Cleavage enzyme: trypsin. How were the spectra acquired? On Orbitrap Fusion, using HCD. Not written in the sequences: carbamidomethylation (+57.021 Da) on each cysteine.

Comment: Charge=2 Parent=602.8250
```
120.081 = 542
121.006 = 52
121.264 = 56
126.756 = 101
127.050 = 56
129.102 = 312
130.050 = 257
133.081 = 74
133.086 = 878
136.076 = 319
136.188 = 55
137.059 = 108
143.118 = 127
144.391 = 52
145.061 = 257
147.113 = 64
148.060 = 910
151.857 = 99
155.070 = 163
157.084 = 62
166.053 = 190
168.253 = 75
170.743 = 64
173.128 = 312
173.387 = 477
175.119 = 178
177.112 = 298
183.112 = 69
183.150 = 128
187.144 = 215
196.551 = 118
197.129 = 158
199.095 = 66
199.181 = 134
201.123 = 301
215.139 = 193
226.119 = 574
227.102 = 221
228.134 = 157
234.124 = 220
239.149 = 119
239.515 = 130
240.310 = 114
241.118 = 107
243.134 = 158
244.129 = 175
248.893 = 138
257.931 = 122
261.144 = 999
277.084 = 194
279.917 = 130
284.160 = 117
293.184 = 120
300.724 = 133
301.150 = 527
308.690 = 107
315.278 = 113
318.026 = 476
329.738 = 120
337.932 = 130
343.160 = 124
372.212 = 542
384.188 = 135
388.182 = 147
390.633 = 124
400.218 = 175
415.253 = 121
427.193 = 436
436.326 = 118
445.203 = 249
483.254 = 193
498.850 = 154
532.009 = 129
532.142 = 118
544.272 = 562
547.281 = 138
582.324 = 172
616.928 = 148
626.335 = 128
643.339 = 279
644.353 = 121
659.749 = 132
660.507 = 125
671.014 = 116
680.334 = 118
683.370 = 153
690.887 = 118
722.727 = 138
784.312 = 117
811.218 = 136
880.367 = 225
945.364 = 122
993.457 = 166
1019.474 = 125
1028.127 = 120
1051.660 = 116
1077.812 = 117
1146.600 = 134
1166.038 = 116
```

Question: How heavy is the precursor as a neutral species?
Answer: 1203.635 Da. Working: subtract the proton mass 1.00728 from the m/z, then multiply by 2.

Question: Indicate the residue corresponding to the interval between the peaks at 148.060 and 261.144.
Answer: Taking the difference yields 113.084, in agreement with leucine or isoleucine (L/I), residue mass 113.084.

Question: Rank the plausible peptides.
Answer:
* [Carbamyl]-TVGSGVVTSIIE 90%

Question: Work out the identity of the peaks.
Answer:
* 148.060 = y1 +E
* 261.144 = y2 +I
* 145.061 = b1 +[Carbamyl]-T
* 244.129 = b2 +V
* 301.150 = b3 +G
* 388.182 = b4 +S
* 445.203 = b5 +G
* 544.272 = b6 +V
* 643.339 = b7 +V
* 130.050 = y1-H2O
* 243.134 = y2-H2O
* 226.119 = b2-H2O
* 427.193 = b5-H2O
* 415.253 = internal-TSII